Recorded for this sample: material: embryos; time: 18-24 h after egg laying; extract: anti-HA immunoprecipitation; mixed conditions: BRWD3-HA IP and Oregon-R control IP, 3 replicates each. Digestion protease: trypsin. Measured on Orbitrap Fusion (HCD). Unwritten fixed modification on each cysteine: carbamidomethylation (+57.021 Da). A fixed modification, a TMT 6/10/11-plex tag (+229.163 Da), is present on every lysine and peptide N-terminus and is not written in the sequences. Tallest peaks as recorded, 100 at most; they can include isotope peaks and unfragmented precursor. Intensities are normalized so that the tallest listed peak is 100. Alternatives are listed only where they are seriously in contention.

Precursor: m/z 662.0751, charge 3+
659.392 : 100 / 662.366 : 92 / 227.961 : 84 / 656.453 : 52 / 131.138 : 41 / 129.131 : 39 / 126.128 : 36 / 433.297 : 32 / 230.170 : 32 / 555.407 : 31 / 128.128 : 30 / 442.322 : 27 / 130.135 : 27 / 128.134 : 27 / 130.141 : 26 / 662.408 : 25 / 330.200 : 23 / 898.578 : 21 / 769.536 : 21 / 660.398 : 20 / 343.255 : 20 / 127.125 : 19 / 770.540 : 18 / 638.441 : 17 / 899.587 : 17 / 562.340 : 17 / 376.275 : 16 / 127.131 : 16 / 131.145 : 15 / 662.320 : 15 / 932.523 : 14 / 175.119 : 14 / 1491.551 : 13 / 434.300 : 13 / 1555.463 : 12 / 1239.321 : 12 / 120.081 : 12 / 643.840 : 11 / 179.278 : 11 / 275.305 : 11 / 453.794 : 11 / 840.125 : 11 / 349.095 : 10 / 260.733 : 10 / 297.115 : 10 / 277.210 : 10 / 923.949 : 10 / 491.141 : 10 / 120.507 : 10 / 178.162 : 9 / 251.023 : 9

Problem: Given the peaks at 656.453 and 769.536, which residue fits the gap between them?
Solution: The gap equals 113.083 and corresponds to leucine or isoleucine (L/I), which has a residue mass of 113.084.

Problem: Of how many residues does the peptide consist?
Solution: Residue count: 14.

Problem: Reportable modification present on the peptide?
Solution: No.

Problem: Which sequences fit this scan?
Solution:
* IVLTLENSLIPEGK (prob. 99%)

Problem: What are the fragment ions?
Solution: 376.275 -> y1; 433.297 -> y2; 562.340 -> y3; 659.392 -> y4; 330.200 -> y4++; 343.255 -> b1; 442.322 -> b2; 555.407 -> b3; 656.453 -> b4; 769.536 -> b5; 898.578 -> b6; 638.441 -> b4-H2O; 230.170 -> tag ion; 126.128 -> reporter; 127.125 -> reporter; 127.131 -> reporter; 128.128 -> reporter; 128.134 -> reporter; 129.131 -> reporter; 130.135 -> reporter; 130.141 -> reporter; 131.138 -> reporter; 131.145 -> reporter; 434.300 -> y2 M+1; 660.398 -> y4 M+1; 770.540 -> b5 M+1; 899.587 -> b6 M+1

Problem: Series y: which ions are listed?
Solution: y1, y2, y3 and y4.

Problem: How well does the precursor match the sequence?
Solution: The calculated m/z equals 662.0747; accordingly, the error equals +0.7 ppm.

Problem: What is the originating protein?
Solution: LD24704p (Dmel\CG16903, Q9W526), residues 82 to 95; the same sequence is also encoded elsewhere (other genes: 1).